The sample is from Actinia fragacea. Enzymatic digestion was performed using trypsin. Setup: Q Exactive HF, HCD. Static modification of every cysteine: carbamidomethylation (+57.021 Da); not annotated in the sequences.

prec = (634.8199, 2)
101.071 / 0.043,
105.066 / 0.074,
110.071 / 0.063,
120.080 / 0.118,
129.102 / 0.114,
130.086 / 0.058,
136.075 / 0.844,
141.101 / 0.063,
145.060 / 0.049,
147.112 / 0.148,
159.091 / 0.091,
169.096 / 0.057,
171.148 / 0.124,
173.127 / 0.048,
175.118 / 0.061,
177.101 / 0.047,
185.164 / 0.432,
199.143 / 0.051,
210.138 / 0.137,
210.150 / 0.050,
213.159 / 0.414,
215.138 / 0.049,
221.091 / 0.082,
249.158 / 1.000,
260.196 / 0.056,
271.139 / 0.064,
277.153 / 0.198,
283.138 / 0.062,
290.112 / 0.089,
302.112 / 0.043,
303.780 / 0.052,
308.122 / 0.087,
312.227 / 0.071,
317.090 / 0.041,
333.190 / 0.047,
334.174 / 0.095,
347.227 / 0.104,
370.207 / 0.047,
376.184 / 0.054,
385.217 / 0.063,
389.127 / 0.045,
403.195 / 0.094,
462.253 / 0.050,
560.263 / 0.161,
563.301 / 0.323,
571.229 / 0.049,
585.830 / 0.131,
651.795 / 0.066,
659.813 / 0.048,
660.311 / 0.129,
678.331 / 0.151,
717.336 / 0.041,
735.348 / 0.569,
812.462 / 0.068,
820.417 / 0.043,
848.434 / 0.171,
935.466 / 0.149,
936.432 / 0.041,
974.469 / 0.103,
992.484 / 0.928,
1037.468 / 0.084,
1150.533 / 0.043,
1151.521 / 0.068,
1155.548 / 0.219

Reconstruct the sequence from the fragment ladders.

The neutral mass of the precursor (m/z 634.8199, 2+) is 1267.625 Da.

y ladder, starting at 19.018 for water plus a proton, read from the C-terminus:
y1 147.112: +128.094 = K
y2 260.196: +113.084 = L/I
y3 347.227: +87.031 = S
y4 462.253: +115.026 = D
y5 563.301: +101.048 = T
y6 678.331: +115.030 = possibly D
y7 735.348: +57.017 = G
y8 848.434: +113.086 = L/I
y9 935.466: +87.032 = S
y10 992.484: +57.018 = G
y11 1155.548: +163.064 = Y
Step from the final y ion to the whole peptide (MH+): 113.08 = L/I

b-ion series, N-terminus onward, starting at 1.007 (a proton):
b2 277.153: +276.146 = possibly L/I + Y (order not shown)
b3 334.174: +57.021 = G

Reading, N- to C-terminus: LYGSLG<115.030>TDSLK (unresolved stretches are given as masses). Any L could be I.

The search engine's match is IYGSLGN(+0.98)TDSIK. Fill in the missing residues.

N(+0.98) weighs 115.027, for the gap of 115.030.
Peptide mass: 1267.630 Da (calculated).

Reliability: 99%
Annotated peaks:
129.102	y1-H2O
130.086	y1-NH3
136.075	immonium Y
145.060	int(GS)
147.112	y1
221.091	int(YG)
249.158	a2
260.196	y2
277.153	b2
290.112	int(YGS-H2O)
308.122	int(YGS)
334.174	b3
347.227	y3
389.127	int(GN(+0.98)TD)
403.195	b4-H2O
462.253	y4
563.301	y5
660.311	y6-H2O
678.331	y6
717.336	y7-H2O
735.348	y7
848.434	y8
935.466	y9
974.469	y10-H2O
992.484	y10
1155.548	y11